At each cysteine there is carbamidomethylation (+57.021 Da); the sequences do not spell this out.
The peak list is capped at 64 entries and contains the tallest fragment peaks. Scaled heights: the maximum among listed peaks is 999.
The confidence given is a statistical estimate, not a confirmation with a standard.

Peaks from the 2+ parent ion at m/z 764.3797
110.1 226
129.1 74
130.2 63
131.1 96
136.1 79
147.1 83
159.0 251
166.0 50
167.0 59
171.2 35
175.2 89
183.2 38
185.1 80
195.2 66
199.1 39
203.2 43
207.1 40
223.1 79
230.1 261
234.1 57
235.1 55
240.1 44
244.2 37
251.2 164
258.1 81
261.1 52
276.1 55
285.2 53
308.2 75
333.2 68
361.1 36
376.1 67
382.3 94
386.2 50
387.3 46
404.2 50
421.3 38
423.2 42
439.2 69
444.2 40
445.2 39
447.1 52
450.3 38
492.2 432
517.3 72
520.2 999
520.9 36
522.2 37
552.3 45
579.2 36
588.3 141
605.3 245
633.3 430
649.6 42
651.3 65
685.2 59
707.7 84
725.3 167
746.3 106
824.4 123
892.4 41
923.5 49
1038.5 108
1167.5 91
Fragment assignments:
147.1  y1 +K
276.1  y2 +E
404.2  y3 +Q
517.3  y4 +L
588.3  y5 +A
725.3  y6 +H
824.4  y7 +V
923.5  y8 +V
1038.5  y9 +D
520.2  y9^2
1167.5  y10 +E
159.0  b2 +SA
230.1  b3 +A
361.1  b4 +M
605.3  b6 +ED
129.1  y1-H2O
258.1  y2-H2O
386.2  y3-H2O
131.1  a2
333.2  a4
110.1  imm H
Proposed peptides:
* SAAMEDVVHALQEK (0.99)
Modified residues: none
Calculated mass: 1526.7399 Da
Error: +3.2 ppm
Explained intensity: 51%
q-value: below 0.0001
Precursor neutral mass: 1526.745 Da

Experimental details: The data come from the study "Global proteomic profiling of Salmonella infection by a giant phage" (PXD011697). The biological material was derived from Salmonella phage SPN3US. Recorded for this sample: material: cells; medium: M9CA medium with glucose. The digestion used trypsin. Instrument = Orbitrap Fusion Lumos. The fragment scans are low resolution (about ±0.5 m/z).